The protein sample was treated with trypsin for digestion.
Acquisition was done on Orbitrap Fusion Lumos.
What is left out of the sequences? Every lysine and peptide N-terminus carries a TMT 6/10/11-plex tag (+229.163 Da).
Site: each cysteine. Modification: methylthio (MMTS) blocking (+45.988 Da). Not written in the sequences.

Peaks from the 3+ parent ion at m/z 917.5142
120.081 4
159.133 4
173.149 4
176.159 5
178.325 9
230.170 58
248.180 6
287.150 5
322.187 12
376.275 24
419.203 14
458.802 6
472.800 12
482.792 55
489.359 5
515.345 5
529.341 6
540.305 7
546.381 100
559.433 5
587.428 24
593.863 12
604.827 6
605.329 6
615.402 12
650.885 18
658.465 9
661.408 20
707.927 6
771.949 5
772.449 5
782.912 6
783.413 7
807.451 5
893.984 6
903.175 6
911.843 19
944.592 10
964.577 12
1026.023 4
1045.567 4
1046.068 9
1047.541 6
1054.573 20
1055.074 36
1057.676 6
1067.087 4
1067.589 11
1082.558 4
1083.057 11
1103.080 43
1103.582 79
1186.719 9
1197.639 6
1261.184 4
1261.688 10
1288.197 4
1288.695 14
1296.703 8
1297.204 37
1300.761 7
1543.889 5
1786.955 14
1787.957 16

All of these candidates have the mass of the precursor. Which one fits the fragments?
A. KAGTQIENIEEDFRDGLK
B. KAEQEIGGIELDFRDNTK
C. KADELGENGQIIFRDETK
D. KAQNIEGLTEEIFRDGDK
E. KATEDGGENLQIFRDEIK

It is A, KAGTQIENIEEDFRDGLK. Number of matched b and y ions: 25 for A, 4 for B, 5 for C, 7 for D and 6 for E.

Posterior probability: 99%
Fragment ions: 546.381 (y3), 1103.582 (b15^2 iso1), 230.170 (intact tag), 482.792 (y6^2), 1103.080 (b15^2), 587.428 (b1), 376.275 (y1), 661.408 (y4), 911.843 (parent-NH3^3), 650.885 (b8^2), 1787.957 (b12 iso1), 419.203 (int DFR), 1786.955 (b12), 593.863 (b7^2), 472.800 (b5^2), 964.577 (y6), 944.592 (b5), 1186.719 (b7), 1046.068 (b14^2 iso1), 658.465 (b2), 783.413 (y11^2 iso1), 540.305 (y7^2), 1300.761 (b8), 782.912 (y11^2), 893.984 (b12^2), 605.329 (y8^2 iso1), 1057.676 (b6), 604.827 (y8^2), 529.341 (b6^2), 559.433 (a1), 772.449 (b10^2 iso1), 771.949 (b10^2), 489.359 (y2), 1045.567 (b14^2), 120.081 (imm(F)), 1082.558 (y17^2)